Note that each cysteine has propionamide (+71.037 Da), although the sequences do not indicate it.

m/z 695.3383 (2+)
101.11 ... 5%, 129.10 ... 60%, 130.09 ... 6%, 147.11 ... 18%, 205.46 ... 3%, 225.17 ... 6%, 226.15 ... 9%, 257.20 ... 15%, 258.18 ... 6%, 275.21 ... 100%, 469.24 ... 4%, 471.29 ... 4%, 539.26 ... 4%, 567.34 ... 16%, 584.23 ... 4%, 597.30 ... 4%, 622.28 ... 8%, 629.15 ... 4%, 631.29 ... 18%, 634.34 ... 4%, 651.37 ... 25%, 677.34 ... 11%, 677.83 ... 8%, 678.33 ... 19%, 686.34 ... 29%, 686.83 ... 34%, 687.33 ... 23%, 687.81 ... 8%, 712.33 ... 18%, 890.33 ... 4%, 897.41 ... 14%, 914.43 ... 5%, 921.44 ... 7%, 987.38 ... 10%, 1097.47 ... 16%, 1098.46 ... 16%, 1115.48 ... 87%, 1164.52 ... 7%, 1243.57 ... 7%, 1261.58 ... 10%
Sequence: KPNEGADGQW(+31.99)KK
Est. probability: 90%
Alternatives: n/a
Mods: dioxidation on W10
Chemical formula: C59H92N18O21
Monoisotopic mass: 1388.6684 Da
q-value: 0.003
Protein match: SERPINE1 mRNA-binding protein 1 (SERBP1, Q8NC51)
Location: 310-321
Taxon: Homo sapiens
Measured neutral mass: 1388.662 Da
Residues the ladder does not order: N3-E4, G5-A6, G8-Q9
Fragment assignments: y2 275.21; b10 1115.48; y1-H2O 129.10; precursor-NH3^2+ 686.83; precursor-H2O^2+ 686.34; y11^2+ 631.29; b7 712.33; y1 147.11; b10-NH3 1098.46; b10-H2O 1097.47; y2-H2O 257.20; b9 897.41; y11 1261.58; b2 226.15; b11^2+ 622.28; y10 1164.52; b11 1243.57; y8 921.44; y2-NH3 258.18; y1-NH3 130.09; a1 101.11; internal PNEGAD 584.23; b6 597.30; b4 469.24

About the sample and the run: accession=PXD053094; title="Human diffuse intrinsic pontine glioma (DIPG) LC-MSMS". Sample from Homo sapiens. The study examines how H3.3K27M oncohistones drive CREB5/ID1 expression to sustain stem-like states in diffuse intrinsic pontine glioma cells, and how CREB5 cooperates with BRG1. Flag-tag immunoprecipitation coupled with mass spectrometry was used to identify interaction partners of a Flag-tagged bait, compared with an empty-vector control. Enzyme used for proteolysis: trypsin. Run on Q Exactive HF, fragmented with HCD.